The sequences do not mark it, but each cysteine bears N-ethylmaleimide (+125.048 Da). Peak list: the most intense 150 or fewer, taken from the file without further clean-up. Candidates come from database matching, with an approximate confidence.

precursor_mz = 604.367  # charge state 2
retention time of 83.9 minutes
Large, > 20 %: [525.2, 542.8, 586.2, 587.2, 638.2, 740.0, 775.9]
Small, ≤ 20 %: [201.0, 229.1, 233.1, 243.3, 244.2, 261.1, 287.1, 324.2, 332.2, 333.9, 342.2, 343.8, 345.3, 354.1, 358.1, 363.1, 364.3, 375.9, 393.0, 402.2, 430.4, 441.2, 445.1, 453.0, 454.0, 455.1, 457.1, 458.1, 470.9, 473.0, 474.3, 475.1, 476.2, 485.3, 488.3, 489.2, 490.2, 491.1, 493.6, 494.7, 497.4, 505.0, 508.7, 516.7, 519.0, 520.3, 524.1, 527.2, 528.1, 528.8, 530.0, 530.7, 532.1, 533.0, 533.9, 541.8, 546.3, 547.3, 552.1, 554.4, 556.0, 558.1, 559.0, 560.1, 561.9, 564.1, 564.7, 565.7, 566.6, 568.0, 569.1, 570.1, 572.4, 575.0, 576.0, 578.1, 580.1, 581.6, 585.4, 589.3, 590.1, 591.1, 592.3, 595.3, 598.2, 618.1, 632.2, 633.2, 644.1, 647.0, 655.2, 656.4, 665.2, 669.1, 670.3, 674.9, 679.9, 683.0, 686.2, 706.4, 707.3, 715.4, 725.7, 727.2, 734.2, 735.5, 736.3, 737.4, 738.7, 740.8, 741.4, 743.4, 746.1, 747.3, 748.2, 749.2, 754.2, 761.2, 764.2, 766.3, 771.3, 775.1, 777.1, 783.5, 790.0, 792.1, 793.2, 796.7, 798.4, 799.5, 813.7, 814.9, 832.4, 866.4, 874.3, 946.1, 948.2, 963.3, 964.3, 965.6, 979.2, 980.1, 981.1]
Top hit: ELVEVLAPLPK
Chance of being right: 0.95
Calculated mass: 1206.7224 Da; Intensity explained: 15%; Bonds covered: 5 of 10
Explained peaks: y5 (525.2), y6 (638.2), precursor-H2O(2+) (595.3), y4 (454.0), b7 (754.2), y8 (866.4), b5-H2O (552.1), b5 (570.1), b9 (964.3), b4-H2O (453.0), b6-H2O (665.2), y4 13C (455.1)

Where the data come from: Protease used: trypsin. Peptides were fragmented with CID and the spectra were recorded on Orbitrap Fusion Lumos. Fragment masses are of low resolution, good to about 0.5 m/z.